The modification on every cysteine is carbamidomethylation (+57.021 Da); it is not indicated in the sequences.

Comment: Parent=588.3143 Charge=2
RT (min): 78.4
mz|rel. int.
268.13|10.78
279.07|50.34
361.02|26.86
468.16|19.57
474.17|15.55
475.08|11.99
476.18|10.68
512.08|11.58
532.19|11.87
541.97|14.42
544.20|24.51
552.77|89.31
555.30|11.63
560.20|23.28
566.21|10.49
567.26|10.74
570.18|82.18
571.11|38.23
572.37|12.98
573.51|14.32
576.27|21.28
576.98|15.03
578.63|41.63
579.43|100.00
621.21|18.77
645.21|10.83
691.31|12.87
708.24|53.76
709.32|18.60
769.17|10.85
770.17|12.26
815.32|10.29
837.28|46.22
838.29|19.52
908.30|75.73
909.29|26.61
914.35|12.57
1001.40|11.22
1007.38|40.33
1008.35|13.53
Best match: APVAESFIWR
Reliability: firm, 99%
Modified residues: none
Share of listed intensity explained: 56%
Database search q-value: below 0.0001
Protein: Uncharacterized protein YcbJ (ycbJ, P0AB04)
Species: Escherichia coli
Neutral mass: 1174.614 Da
Order not fixed by the main ion series: none
Explained peaks: 361.02 y2, 474.17 y3, 621.21 y4, 708.24 y5, 837.28 y6, 908.30 y7, 1007.38 y8, 552.77 y9 2+, 268.13 b3, 468.16 b5, 815.32 b8, 1001.40 b9, 579.43 prec-H2O 2+, 709.32 y5 isotope, 838.29 y6 isotope, 909.29 y7 isotope, 1008.35 y8 isotope

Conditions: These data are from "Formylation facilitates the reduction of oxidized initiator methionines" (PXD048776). Derived from Escherichia coli. Conditions of this sample: method: C18 nanoLC, Orbitrap Fusion Lumos, positive mode, DDA CID. The protease used was trypsin. Fragmentation mode: CID. Low-resolution MS/MS; allow 0.5 m/z on fragment masses.